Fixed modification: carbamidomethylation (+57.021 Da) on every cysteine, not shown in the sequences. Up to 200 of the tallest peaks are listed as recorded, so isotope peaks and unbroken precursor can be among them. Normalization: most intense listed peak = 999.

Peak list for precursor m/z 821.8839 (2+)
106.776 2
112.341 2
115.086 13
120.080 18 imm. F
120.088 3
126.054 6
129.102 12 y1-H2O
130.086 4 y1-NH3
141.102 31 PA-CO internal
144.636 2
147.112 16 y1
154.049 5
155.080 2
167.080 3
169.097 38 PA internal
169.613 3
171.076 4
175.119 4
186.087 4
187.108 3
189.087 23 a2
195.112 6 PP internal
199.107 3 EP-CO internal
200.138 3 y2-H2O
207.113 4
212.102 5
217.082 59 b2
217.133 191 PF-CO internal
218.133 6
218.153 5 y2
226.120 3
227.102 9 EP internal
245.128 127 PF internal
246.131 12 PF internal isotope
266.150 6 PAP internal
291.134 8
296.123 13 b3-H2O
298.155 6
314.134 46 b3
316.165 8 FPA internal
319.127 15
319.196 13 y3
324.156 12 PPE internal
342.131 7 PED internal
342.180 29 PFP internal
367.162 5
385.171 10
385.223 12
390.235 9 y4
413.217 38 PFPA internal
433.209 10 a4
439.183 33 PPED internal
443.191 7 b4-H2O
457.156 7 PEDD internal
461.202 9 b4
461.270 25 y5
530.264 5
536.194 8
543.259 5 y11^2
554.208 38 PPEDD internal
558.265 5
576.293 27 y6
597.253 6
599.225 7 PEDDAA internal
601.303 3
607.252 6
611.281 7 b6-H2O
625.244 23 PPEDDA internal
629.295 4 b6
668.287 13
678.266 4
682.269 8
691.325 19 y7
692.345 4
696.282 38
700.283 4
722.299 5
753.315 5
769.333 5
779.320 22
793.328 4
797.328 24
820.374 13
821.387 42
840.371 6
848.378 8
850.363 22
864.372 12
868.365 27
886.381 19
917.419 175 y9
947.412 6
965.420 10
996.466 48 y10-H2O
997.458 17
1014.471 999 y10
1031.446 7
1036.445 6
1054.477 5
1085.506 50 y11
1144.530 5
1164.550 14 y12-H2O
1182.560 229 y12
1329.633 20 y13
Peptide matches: {"SEPFPAPPEDDAATAK": "very high"}
Modified residues: none | Chemical formula: C72H107N17O27 | Calculated monoisotopic mass: 1641.7522 Da | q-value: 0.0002

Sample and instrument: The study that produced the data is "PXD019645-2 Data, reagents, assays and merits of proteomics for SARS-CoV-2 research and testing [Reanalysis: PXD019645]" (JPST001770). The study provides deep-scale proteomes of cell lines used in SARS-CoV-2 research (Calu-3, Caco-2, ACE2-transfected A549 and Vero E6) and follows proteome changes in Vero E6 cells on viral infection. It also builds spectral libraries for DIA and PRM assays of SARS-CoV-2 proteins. The proteins had been digested by trypsin. Data were collected on Orbitrap Fusion Lumos.